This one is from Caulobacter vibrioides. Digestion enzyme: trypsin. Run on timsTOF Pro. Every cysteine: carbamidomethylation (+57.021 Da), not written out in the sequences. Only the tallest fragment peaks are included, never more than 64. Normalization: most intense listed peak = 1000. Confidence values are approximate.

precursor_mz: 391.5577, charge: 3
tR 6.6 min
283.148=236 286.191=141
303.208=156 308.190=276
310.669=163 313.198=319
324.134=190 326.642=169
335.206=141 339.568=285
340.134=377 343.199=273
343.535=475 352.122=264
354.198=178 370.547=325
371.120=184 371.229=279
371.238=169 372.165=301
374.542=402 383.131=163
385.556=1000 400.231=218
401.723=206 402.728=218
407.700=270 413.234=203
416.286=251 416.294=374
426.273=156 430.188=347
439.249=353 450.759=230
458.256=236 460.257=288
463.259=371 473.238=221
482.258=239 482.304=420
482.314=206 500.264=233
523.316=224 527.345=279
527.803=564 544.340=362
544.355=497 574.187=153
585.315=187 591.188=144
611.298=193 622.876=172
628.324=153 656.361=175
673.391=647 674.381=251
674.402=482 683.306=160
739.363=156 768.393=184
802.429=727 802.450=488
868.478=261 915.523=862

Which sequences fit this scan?
EKLEEQIKR
Match confidence: confident, 99%

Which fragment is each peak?
* 416.294 = y3
* 544.355 = y4
* 673.391 = y5
* 802.450 = y6
* 401.723 = y6++
* 915.523 = y7
* 371.229 = b3
* 500.264 = b4
* 286.191 = y2-NH3
* 656.361 = y5-NH3
* 354.198 = b3-NH3
* 482.258 = b4-H2O
* 611.298 = b5-H2O
* 739.363 = b6-H2O
* 385.556 = precursor-H2O+++

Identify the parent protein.
ATP synthase subunit b (atpF, Q9AB66), residues 100 to 108.

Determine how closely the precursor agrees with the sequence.
The error is -4.1 ppm, given a calculated m/z of 391.5593.

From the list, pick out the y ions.
y3, y4, y5, y6 and y7.